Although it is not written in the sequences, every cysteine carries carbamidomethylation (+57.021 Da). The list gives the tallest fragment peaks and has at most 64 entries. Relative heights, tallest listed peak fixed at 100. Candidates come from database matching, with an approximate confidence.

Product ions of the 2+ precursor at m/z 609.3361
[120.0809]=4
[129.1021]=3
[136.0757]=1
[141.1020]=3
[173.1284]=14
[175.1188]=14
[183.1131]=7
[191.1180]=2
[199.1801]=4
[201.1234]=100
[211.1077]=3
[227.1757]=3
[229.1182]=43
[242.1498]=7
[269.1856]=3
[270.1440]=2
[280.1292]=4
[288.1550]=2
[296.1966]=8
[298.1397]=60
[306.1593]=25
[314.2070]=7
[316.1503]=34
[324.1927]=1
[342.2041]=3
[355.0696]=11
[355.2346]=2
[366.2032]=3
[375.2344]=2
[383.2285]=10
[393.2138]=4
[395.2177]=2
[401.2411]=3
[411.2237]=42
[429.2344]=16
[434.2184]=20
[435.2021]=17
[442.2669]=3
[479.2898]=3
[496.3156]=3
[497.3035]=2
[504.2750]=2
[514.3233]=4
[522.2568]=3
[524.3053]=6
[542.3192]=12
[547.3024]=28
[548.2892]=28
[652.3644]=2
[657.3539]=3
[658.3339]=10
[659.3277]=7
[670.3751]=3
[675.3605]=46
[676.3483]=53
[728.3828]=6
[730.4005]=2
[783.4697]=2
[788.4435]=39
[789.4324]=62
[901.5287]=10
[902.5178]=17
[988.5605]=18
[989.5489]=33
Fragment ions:
175.1188: y(1)
199.1801: internal LL-28
201.1234: a(2)
211.1077: b(2)-18
227.1757: internal LL
229.1182: b(2)
242.1498: internal LQ
288.1550: a(3)
296.1966: internal LSL-18
298.1397: b(3)-18
306.1593: y(2)
314.2070: internal LSL
316.1503: b(3)
355.2346: internal LLQ
401.2411: a(4)
411.2237: b(4)-18
429.2344: b(4)
434.2184: y(3)
442.2669: internal SLLQ
514.3233: a(5)
524.3053: b(5)-18
542.3192: b(5)
547.3024: y(4)
652.3644: b(6)-18
658.3339: y(5)-17
670.3751: b(6)
675.3605: y(5)
788.4435: y(6)
901.5287: y(7)
988.5605: y(8)
Putative peptide: DLSLLQIQMR picked at isotope +1
Certainty: 80%
Close rivals: DLSLLQIQ(+0.98)MR, probability 10%
Deamidation and a 13C precursor both add about 1 Da.

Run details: The biological material was derived from Homo sapiens. Proteins were proteolysed with trypsin. Fragmentation | HCD.